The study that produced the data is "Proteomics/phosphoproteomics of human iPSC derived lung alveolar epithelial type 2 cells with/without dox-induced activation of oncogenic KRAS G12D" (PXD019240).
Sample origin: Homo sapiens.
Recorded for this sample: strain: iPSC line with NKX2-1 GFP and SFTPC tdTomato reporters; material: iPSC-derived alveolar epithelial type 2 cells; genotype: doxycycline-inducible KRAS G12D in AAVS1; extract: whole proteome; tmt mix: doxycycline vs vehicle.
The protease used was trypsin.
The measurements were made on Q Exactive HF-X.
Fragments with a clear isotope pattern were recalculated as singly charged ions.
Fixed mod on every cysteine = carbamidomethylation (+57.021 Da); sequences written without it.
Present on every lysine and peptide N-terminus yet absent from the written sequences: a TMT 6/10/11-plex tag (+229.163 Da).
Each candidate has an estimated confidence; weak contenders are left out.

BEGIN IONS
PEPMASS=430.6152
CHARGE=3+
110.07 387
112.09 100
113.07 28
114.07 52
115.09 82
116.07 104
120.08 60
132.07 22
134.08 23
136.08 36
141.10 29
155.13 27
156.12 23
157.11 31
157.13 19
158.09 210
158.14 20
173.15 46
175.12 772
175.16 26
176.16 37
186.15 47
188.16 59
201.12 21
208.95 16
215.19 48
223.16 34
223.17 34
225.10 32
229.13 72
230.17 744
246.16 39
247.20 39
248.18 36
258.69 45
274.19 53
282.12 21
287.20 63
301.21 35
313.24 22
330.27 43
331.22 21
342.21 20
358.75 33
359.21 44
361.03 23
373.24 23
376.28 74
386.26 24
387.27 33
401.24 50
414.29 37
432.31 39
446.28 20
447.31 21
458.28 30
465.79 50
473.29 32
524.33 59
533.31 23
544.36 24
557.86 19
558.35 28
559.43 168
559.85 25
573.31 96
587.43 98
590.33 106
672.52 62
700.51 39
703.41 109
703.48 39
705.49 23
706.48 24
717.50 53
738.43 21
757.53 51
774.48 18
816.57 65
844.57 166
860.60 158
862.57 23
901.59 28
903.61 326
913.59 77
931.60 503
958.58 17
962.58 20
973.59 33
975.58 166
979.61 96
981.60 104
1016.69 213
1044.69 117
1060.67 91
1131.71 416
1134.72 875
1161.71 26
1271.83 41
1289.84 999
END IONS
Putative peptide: KLGSSLAR - 99%
Mods: only the fixed ones
Formula: C51[13C]8H106N14[15N]2O15
Cleavages seen: 7 of 7
Source protein: TGF-beta receptor type-2 (TGFBR2, P37173)
Residues: 349-356
Protein's organism: Homo sapiens
Peak labels: 1289.84 is precursor, 175.12 is y1, 230.17 is whole tag, 931.60 is b5, 903.61 is a5, 1016.69 is a6, 158.09 is y1-NH3, 559.43 is a1, 844.57 is b4, 1044.69 is b6, 703.41 is y7, 590.33 is y6, 112.09 is Imm-R-NH3, 587.43 is b1, 913.59 is b5-H2O, 229.13 is y2-NH3, 816.57 is a4, 672.52 is a2, 757.53 is b3, 246.16 is y2, 700.51 is b2, 157.11 is y1-H2O, 533.31 is y5, 446.28 is y4, 342.21 is y3-NH3